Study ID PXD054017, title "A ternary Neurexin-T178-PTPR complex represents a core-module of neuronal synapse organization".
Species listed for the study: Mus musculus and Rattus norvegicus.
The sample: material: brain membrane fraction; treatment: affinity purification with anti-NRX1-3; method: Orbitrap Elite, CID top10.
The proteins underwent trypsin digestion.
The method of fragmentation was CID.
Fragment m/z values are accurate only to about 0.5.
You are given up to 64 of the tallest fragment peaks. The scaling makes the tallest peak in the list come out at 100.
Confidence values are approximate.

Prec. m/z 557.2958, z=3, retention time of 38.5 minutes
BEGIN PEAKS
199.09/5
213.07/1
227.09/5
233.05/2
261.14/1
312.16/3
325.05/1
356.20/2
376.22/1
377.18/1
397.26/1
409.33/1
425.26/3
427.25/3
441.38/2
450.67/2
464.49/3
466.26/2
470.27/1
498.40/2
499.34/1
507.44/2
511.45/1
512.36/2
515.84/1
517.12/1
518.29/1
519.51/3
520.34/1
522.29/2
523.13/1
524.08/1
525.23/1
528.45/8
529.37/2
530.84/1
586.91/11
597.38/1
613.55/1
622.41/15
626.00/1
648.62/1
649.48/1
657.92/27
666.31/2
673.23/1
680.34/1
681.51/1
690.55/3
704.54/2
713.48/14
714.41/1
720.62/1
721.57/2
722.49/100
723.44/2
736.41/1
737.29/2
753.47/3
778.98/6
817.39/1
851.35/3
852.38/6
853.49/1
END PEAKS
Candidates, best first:
#1 LLEAAVQQHSTM[Oxidation]IGR 99%
PTMs: oxidation on M12
Calculated monoisotopic mass: 1668.8617 Da
Error: +2.3 ppm
Explained intensity: 67%
Bond coverage: 5 of 14
Order taken from the database: V6-R15
What each peak is: 199.09: a(2), 227.09: b(2), 528.45: y(9)-H2O++, 586.91: y(10)++, 622.41: y(11)++, 657.92: y(12)++, 713.48: y(13)-H2O++, 722.49: y(13)++, 778.98: y(14)++